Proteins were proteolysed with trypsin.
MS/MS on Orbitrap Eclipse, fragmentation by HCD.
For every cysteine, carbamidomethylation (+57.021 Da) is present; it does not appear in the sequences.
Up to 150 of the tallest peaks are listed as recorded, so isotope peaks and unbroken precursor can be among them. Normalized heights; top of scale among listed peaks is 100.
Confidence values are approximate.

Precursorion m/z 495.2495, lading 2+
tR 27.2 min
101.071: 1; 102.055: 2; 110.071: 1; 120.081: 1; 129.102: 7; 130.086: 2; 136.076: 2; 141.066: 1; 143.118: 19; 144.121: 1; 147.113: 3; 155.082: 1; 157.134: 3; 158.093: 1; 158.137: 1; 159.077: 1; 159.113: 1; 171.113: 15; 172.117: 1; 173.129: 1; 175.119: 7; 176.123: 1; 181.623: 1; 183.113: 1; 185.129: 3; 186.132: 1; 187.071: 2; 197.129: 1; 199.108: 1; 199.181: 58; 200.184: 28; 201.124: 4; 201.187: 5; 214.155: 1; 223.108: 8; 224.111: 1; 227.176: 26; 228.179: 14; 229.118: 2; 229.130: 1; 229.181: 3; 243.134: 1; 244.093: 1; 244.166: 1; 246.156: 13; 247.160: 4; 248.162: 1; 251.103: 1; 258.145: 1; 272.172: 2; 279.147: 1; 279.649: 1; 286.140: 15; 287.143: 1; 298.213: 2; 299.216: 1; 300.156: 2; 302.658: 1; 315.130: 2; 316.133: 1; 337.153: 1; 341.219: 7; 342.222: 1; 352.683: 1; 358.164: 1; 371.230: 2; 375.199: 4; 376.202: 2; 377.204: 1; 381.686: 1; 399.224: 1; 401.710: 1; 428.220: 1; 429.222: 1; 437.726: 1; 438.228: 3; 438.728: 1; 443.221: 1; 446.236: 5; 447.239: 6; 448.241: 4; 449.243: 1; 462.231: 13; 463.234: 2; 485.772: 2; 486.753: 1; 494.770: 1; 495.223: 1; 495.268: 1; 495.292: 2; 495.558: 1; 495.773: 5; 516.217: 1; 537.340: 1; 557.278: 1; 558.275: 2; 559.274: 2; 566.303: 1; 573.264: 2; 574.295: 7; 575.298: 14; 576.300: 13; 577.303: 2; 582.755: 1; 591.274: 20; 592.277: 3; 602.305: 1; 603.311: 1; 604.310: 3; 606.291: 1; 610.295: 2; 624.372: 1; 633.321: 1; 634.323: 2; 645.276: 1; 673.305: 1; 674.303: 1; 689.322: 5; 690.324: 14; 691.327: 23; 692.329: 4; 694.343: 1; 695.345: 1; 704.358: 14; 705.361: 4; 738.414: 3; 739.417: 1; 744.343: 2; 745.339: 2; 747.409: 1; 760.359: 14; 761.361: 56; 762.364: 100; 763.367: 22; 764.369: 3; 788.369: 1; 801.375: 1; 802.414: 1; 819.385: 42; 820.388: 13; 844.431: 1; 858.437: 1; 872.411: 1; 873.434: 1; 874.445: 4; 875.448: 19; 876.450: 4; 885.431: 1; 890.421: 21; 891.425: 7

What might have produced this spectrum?
VADLESEAR (near certain)

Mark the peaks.
102.055 immonium E, 143.118 a2, 144.121 a2+i, 158.093 y1-17, 171.113 b2, 172.117 b2+i, 175.119 y1, 176.123 y1+i, 223.108 y4-17^2, 229.130 y2-17, 246.156 y2, 247.160 y2+i, 248.162 y2+2i, 258.145 a3, 286.140 b3, 287.143 b3+i, 300.156 int(ADL), 352.683 y6^2, 358.164 int(DLE), 371.230 a4, 375.199 y3, 399.224 b4, 462.231 y4, 463.234 y4+i, 573.264 y5-18, 591.274 y5, 592.277 y5+i, 704.358 y6, 705.361 y6+i, 744.343 b7, 801.375 y7-18, 819.385 y7, 820.388 y7+i, 872.411 y8-18, 890.421 y8, 891.425 y8+i
Likely also present: LLADQAEAR, charge 2, m/z 493.77; its peaks: 227.176 b2, 298.213 b3, 446.236 y4, 574.295 y5, 689.322 y6, 760.359 y7